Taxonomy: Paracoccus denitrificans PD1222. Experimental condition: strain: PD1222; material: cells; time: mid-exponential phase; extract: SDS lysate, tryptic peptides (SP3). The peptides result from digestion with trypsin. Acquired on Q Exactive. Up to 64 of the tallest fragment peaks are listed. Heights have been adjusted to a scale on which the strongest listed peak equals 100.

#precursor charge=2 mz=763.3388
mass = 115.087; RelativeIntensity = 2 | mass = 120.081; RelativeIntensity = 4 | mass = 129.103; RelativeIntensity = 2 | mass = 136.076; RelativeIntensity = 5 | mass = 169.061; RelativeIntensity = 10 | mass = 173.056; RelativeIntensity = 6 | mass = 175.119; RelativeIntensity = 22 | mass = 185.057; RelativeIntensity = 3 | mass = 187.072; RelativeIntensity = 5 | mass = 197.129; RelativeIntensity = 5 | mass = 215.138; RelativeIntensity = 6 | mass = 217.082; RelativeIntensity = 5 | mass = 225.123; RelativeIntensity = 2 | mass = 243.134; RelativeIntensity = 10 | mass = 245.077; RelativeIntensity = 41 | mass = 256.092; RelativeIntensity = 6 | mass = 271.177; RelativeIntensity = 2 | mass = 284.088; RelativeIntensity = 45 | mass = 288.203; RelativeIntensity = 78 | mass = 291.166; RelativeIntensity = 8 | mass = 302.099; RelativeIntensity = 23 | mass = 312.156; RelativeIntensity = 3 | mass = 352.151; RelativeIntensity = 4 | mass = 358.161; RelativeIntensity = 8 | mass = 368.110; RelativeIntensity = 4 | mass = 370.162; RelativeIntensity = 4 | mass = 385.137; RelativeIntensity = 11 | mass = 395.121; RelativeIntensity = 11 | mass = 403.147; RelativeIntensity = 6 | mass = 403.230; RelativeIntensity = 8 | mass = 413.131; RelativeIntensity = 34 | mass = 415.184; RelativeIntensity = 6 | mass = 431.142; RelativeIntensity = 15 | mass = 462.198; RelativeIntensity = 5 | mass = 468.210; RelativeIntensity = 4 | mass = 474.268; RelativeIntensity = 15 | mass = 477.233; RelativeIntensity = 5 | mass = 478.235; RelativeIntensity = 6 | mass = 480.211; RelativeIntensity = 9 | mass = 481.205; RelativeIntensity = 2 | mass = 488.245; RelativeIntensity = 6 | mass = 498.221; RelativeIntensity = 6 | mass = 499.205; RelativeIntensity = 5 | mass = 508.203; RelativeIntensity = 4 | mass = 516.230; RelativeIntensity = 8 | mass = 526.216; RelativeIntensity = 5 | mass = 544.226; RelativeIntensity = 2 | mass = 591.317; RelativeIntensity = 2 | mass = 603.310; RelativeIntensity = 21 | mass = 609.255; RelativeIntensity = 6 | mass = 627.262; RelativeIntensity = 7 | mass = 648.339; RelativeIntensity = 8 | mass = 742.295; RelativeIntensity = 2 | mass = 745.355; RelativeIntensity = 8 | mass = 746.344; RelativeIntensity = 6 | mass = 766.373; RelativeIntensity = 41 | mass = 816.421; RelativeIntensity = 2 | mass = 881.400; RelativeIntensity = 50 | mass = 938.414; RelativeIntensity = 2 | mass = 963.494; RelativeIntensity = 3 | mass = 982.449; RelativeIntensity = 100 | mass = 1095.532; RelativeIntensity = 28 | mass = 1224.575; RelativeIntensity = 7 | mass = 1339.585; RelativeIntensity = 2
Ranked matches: {"EGDELTDYEADLR": "99%"}
Elemental formula: C63H96N16O28
Calculated monoisotopic mass: 1524.6580 Da
Backbone bonds with an ion: 11 of 12
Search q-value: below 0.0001
Protein match: Electron transfer flavoprotein-ubiquinone oxidoreductase (Pden_0425, A1AZ45)
Residues: 359-371
Species: Paracoccus denitrificans
Residues whose order the peaks leave open: E1-G2
Annotated peaks: 175.119 [y1] | 288.203 [y2] | 403.230 [y3] | 474.268 [y4] | 603.310 [y5] | 766.373 [y6] | 881.400 [y7] | 982.449 [y8] | 1095.532 [y9] | 1224.575 [y10] | 187.072 [b2] | 302.099 [b3] | 431.142 [b4] | 544.226 [b5] | 271.177 [y2-NH3] | 169.061 [b2-H2O] | 284.088 [b3-H2O] | 413.131 [b4-H2O] | 526.216 [b5-H2O] | 627.262 [b6-H2O] | 742.295 [b7-H2O] | 403.147 [a4] | 516.230 [a5] | 173.056 [GD internal] | 197.129 [LT-H2O internal] | 215.138 [LT internal] | 217.082 [TD internal] | 225.123 [EL-H2O internal] | 243.134 [EL internal] | 245.077 [DE internal] | 358.161 [DEL internal] | 415.184 [GDEL internal] | 136.076 [Y immonium]